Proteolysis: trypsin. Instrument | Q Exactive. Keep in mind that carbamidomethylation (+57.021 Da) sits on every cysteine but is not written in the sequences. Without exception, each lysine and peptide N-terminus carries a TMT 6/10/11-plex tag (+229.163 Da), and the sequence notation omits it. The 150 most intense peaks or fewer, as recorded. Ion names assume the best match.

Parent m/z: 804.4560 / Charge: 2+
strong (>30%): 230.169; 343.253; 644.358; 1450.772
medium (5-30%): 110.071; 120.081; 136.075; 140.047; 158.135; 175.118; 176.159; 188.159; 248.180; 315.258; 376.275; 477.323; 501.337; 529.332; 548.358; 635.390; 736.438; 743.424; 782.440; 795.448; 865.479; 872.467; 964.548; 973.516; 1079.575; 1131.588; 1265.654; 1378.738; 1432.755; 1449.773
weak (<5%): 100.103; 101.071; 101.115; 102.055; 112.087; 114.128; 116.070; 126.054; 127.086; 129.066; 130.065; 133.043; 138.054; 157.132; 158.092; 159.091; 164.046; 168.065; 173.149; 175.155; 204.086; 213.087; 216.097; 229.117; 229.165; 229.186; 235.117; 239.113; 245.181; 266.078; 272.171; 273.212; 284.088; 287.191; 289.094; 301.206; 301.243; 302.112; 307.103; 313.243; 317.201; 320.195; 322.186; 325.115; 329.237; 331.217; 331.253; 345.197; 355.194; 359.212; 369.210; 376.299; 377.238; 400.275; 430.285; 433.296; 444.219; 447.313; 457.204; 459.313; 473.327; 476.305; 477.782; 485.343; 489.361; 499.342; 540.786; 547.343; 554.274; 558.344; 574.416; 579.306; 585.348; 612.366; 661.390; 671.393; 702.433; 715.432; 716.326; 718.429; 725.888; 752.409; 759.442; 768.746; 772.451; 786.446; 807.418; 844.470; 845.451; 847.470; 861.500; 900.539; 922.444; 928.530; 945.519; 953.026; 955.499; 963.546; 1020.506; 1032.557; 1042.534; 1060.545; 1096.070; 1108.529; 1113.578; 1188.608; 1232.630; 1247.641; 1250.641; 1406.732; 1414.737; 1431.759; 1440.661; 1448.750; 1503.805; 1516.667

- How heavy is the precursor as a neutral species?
  By the relation M = (m/z − 1.00728) × 2, M is 1606.897 Da.

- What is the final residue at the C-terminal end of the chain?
  Lysine, written K.

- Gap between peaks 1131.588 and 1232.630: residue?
  Gap: 101.042 | Match: threonine (T) | Residue mass: 101.048

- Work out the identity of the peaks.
  376.275 (y1 +K); 477.323 (y2 +T); 548.358 (y3 +A); 635.390 (y4 +S); 736.438 (y5 +T); 865.479 (y6 +E); 964.548 (y7 +V); 1079.575 (y8 +D); 1265.654 (y9 +W); 343.253 (b1 +L); 529.332 (b2 +W); 644.358 (b3 +D); 743.424 (b4 +V); 872.467 (b5 +E); 973.516 (b6 +T); 1060.545 (b7 +S); 1131.588 (b8 +A); 1232.630 (b9 +T); 459.313 (y2-H2O); 718.429 (y5-H2O); 847.470 (y6-H2O); 1247.641 (y9-H2O); 955.499 (b6-H2O); 1042.534 (b7-H2O); 1113.578 (b8-H2O); 315.258 (a1); 501.337 (a2); 715.432 (a4); 844.470 (a5); 945.519 (a6); 1032.557 (a7); 795.448 (p-H2O^2); 229.117 (internal VE); 302.112 (internal WD); 102.055 (imm E); 159.091 (imm W); 230.169 (tag ion)

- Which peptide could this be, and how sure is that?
  LWDVETSATK
How sure: 0.99
Close rivals: none close

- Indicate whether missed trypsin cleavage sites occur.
  No, none.

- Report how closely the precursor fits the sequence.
  theoretical_mz=804.4559; error=+0.1 ppm.

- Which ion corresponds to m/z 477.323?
  For m/z 477.323, the assignment is y2: the last 2 residues (TK), charge 1+.

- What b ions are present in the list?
  b1, b2, b3, b4, b5, b6, b7, b8 and b9.